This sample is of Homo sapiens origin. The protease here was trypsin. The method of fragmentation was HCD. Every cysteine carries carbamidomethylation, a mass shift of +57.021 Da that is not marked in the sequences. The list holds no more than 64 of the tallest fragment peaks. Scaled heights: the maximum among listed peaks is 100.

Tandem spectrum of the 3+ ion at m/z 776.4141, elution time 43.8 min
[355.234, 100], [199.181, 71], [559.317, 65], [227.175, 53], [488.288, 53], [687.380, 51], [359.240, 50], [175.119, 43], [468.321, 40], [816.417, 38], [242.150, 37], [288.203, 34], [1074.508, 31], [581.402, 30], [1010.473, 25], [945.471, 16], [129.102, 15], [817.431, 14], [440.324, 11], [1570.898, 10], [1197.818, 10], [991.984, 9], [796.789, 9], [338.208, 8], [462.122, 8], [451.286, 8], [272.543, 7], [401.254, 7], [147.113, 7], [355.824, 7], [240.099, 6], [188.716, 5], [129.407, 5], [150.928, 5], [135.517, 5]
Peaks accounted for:
175.12,y1
288.20,y2
359.24,y3
488.29,y4
559.32,y5
687.38,y6
816.42,y7
945.47,y8
1074.51,y9
227.18,b2
355.23,b3
468.32,b4
581.40,b5
338.21,b3-NH3
199.18,a2
440.32,a4
242.15,internal-LQ
Suggested sequence: LLQLLQAKTQDEEEQAEALR picked at isotope +1
Certainty: 90%
PTMs: none
Molecular formula: C99H168N28O36
Matched intensity: 82%
Measured neutral mass: 2326.220 Da (M+1 peak)